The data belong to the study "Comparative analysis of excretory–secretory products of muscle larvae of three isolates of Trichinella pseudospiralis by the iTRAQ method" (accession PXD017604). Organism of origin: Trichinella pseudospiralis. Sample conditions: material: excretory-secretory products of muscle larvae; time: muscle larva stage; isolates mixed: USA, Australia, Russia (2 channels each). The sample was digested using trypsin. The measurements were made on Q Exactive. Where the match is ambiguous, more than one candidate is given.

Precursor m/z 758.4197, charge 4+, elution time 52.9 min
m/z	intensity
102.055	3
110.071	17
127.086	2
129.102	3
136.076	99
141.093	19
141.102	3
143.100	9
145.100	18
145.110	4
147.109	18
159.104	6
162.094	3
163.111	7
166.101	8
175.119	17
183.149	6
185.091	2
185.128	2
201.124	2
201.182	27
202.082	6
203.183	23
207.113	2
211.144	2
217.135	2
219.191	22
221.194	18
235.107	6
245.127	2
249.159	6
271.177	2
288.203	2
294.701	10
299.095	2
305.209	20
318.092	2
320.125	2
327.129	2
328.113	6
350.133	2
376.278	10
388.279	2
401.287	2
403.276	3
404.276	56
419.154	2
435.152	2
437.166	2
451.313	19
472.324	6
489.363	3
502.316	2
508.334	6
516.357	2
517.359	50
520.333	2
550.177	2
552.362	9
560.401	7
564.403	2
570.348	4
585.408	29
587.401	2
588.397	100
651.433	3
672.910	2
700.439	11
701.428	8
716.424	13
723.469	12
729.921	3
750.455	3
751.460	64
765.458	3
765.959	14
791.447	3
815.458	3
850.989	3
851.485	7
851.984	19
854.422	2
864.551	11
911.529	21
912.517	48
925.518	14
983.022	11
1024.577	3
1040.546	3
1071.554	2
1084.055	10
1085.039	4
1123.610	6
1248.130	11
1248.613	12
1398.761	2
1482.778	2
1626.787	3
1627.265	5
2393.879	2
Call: (itraq8)-VLAYISDN(deam)FGDVSK(itraq8)PN(deam)DIALLR, near certain
Mods: an iTRAQ 8-plex tag on the N-terminus, deamidation on N8, an iTRAQ 8-plex tag on K14 and deamidation on N16
Precursor error: -1.2 ppm
Explained intensity: 59%
Measured neutral mass: 3029.650 Da
Peak labels:
* 175.119 = y1+ +R
* 288.203 = y2+ +L
* 401.287 = y3+ +L
* 472.324 = y4+ +A
* 585.408 = y5+ +I
* 700.439 = y6+ +D
* 815.458 = y7+ +N(deam)
* 912.517 = y8+ +P
* 672.910 = y9++ +K(itraq8)
* 716.424 = y10++ +S
* 765.959 = y11++ +V
* 851.984 = y13++ +GD
* 925.518 = y14++ +F
* 983.022 = y15++ +N(deam)
* 1040.546 = y16++ +D
* 1084.055 = y17++ +S
* 404.276 = b1+ +(itraq8)-V
* 517.359 = b2+ +L
* 588.397 = b3+ +A
* 751.460 = b4+ +Y
* 864.551 = b5+ +I
* 271.177 = y2-NH3+
* 489.363 = a2+
* 560.401 = a3+
* 723.469 = a4+
* 185.128 = int(LA)
* 201.124 = int(IS)
* 207.113 = int(AY-CO)
* 235.107 = int(AY)
* 318.092 = int(SDN(deam))
* 320.125 = int(N(deam)FG)
* 328.113 = int(PN(deam)D)
* 435.152 = int(DN(deam)FG)
* 136.076 = Y immonium